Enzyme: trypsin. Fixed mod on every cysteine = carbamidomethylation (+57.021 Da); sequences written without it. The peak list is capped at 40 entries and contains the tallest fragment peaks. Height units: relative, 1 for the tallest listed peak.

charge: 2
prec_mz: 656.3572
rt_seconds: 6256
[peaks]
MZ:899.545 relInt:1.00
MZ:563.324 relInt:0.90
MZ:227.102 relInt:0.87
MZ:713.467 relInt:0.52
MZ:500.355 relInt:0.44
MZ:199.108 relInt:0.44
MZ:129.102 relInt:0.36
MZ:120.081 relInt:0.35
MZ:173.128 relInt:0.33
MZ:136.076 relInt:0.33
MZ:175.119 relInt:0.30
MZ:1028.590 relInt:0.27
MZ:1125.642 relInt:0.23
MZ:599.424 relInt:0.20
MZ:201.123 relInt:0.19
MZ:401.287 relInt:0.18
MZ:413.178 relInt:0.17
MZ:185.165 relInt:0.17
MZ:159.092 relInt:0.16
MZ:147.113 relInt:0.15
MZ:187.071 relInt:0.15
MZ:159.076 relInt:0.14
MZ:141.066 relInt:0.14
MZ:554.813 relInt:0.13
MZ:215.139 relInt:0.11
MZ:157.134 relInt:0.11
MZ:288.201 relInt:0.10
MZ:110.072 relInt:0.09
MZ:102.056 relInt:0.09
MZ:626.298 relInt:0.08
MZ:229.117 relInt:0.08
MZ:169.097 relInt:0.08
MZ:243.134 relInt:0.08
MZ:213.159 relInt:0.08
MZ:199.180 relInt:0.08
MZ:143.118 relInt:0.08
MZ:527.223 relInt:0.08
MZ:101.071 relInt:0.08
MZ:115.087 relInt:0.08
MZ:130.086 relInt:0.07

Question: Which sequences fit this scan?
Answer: ADPEWNVVLLR
Assignment confidence: 99%

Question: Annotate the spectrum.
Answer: Imm-E 102.056; a2 159.076; Imm-W 159.092; y1 175.119; internal VL-CO 185.165; b2 187.071; internal PE-CO 199.108; internal VL 213.159; internal PE 227.102; y2 288.201; y3 401.287; y4 500.355; internal PEWN 527.223; y9-NH3++ 554.813; y9++ 563.324; y5 599.424; internal PEWNV 626.298; y6 713.467; y7 899.545; y8 1028.590; y9 1125.642

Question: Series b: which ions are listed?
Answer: b2.

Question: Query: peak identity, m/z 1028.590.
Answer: m/z 1028.590 represents y8, namely the last 8 residues (EWNVVLLR), charge 1+.